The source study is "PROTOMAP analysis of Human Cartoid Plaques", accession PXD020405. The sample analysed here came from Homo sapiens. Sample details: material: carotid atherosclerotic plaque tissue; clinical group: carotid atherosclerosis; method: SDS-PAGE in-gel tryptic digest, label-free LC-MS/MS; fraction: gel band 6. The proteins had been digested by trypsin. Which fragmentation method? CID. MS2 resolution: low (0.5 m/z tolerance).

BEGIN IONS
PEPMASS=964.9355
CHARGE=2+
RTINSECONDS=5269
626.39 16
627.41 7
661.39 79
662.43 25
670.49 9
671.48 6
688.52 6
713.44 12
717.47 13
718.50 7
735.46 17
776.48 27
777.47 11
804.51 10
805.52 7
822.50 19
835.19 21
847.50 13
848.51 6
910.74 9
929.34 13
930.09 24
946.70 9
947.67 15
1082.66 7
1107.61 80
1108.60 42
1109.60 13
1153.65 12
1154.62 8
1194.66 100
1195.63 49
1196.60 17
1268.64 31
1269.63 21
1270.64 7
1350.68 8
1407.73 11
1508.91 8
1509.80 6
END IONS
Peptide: FLC(+57.02)TGGVSPYADPNTC(+71.04)R, probability 70%
Labelled peaks:
m/z 661.39: y5
m/z 776.48: y6 +D
m/z 847.50: y7 +A
m/z 1107.61: y9 +PY
m/z 1194.66: y10 +S
m/z 1350.68: y12 +GV
m/z 1407.73: y13 +G
m/z 1508.91: y14 +T
m/z 835.19: y15++ +C(+57.02)
m/z 735.46: b7
m/z 822.50: b8 +S
m/z 1082.66: b10 +PY
m/z 1153.65: b11 +A
m/z 1268.64: b12 +D
m/z 717.47: b7-H2O
m/z 804.51: b8-H2O
m/z 662.43: y5 isotope
m/z 718.50: b7-H2O isotope
m/z 777.47: y6 isotope
m/z 848.51: y7 isotope
m/z 1108.60: y9 isotope
m/z 1154.62: b11 isotope
m/z 1195.63: y10 isotope
m/z 1269.63: b12 isotope
m/z 1509.80: y14 isotope